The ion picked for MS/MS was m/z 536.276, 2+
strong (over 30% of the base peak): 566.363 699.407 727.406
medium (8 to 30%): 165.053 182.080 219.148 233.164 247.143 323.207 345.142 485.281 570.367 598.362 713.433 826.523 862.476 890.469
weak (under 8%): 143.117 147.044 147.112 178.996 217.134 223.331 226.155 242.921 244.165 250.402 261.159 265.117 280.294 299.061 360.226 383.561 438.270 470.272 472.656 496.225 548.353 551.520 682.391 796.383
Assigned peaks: 182.080 y(1) +Y | 345.142 y(2) +Y | 485.281 b(5) | 598.362 b(6) +L | 727.406 b(7) +E | 890.469 b(8) +Y | 570.367 a(6) | 699.407 a(7) | 862.476 a(8)
Assignment: RGTIGLEYY 0.98
Theoretical neutral mass: 1070.5397 Da
Cleavages seen: 4 of 8
Protein's organism: Arabidopsis thaliana
Termini: one end was not made by the enzyme
Residues whose order the peaks leave open: R1-G5

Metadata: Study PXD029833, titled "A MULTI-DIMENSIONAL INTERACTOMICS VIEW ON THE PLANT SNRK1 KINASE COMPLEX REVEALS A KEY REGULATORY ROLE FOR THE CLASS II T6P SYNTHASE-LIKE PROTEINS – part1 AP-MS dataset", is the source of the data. organism=Arabidopsis thaliana. Protein digestion was performed with trypsin.